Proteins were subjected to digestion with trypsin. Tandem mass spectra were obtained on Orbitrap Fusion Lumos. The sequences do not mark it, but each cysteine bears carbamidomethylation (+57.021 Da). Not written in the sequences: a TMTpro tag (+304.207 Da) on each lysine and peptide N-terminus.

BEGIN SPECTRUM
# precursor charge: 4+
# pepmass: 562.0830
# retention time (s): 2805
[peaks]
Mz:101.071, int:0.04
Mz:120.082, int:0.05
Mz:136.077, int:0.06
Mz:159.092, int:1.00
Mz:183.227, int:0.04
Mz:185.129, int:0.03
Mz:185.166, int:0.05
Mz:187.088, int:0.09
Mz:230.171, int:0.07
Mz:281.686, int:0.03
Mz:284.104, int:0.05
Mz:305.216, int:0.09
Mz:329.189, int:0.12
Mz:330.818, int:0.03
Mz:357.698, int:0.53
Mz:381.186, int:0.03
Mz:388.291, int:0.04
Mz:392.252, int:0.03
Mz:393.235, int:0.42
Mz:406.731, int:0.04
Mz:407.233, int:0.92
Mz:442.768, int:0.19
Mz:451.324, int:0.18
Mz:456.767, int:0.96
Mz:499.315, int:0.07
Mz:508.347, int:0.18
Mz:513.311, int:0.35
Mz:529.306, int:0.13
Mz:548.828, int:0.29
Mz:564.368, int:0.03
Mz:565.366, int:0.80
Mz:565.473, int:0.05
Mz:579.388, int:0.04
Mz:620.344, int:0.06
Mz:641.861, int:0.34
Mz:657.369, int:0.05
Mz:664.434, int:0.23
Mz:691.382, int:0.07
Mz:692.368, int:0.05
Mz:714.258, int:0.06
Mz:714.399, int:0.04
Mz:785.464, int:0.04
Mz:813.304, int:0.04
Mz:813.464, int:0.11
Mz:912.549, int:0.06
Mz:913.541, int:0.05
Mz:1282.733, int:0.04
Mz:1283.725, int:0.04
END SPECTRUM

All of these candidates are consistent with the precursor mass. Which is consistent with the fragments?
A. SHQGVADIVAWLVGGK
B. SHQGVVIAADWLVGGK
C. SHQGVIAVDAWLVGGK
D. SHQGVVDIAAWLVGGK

Choice B (SHQGVVIAADWLVGGK).

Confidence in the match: 99%
Interpreted peaks: 451.324 [y1]; 508.347 [y2]; 565.366 [y3]; 664.434 [y4]; 392.252 [b1]; 529.306 [b2]; 657.369 [b3]; 329.189 [b3^2+]; 714.399 [b4]; 357.698 [b4^2+]; 813.464 [b5]; 407.233 [b5^2+]; 456.767 [b6^2+]; 513.311 [b7^2+]; 548.828 [b8^2+]; 1282.733 [b10]; 641.861 [b10^2+]; 785.464 [a5]; 185.129 [int IA]; 101.071 [imm. Q]; 159.092 [imm. W]; 305.216 [whole tag]